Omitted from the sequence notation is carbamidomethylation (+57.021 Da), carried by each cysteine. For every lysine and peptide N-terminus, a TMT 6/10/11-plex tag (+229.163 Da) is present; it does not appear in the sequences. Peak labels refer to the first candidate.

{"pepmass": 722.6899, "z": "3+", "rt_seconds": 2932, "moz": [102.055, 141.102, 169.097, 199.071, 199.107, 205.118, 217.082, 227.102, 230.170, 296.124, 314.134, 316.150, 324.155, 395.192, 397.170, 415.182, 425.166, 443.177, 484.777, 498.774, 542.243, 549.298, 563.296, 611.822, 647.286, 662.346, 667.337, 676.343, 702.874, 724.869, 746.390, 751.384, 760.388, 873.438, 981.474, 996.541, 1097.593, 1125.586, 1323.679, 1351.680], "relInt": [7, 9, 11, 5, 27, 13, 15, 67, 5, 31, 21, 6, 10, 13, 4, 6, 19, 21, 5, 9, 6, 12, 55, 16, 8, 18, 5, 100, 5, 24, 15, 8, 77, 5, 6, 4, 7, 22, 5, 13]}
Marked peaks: y2 205.12, y6 647.29, b8 996.54, b8(2+) 498.77, b9 1125.59, b9(2+) 563.30, b10(2+) 611.82, b11 1351.68, b11(2+) 676.34, b12(2+) 724.87, b13(2+) 760.39, b15(2+) 873.44, b17(2+) 981.47, y3-H2O 316.15, b11-H2O(2+) 667.34, b13-H2O(2+) 751.38, a9 1097.59, a11 1323.68, internal PA-CO 141.10, internal PA 169.10, internal ES-H2O 199.07, internal EP-CO 199.11, internal ES 217.08, internal EP 227.10, internal PES-H2O 296.12, internal PES 314.13, internal PEP 324.16, internal PEPA 395.19, internal PESE 443.18, internal PESEV 542.24, imm(E) 102.06, cleaved tag 230.17
Call: GRPQEAGAEPEPAPESEVS [probable]
Elemental formula: C88[13C]4H145N24[15N]O35
Theoretical neutral mass: 2165.0439 Da
Error: +1.8 ppm
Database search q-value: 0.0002
Observed mass: 2165.048 Da
Order taken from the database: G1-A8, P14-E15, S16-E17, V18-S19

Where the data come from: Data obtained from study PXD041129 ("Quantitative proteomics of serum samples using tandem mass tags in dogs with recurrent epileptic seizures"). The sample originates from Canis lupus. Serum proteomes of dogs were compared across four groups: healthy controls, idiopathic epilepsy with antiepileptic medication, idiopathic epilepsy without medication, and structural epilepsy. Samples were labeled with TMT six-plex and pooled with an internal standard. Recorded for this sample: material: serum. The protease here was trypsin. Acquisition was done on Q Exactive.